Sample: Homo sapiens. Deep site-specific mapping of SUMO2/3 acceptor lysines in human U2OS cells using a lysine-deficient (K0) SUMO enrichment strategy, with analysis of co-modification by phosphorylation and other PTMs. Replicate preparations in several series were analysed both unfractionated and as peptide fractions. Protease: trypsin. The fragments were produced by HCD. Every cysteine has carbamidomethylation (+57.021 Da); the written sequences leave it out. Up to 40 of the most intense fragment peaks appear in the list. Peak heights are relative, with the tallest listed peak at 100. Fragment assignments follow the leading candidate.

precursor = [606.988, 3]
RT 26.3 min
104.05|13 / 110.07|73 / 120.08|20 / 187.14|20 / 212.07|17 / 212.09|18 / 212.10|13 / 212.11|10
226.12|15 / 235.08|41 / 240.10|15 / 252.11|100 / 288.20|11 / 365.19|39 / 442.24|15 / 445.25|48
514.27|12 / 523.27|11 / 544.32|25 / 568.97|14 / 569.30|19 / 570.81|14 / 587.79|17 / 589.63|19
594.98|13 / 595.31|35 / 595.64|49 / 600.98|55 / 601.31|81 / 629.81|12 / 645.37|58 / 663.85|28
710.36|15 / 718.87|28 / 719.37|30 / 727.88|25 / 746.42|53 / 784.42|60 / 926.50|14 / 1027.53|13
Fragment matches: {"445.25": "y5", "544.32": "y6", "645.37": "y7", "746.42": "y8", "442.24": "y9^2", "1027.53": "y11", "514.27": "y11^2", "570.81": "y12^2", "663.85": "y13^2", "727.88": "y14^2", "784.42": "y15^2", "568.97": "y16^3", "252.11": "b2", "365.19": "b3", "587.79": "b10^2", "718.87": "y14-H2O^2", "719.37": "y14-NH3^2", "235.08": "b2-NH3", "629.81": "b11-NH3^2", "600.98": "precursor-H2O^3", "601.31": "precursor-NH3^3", "110.07": "imm. H", "569.30": "y16^3 isotope"}
Best match: NHIQWLGSHTTVGVGGR 99%
Modified residues: none; Intensity explained: 74%; Species: Homo sapiens; Order not fixed by the main ion series: G7-S8, G13-R17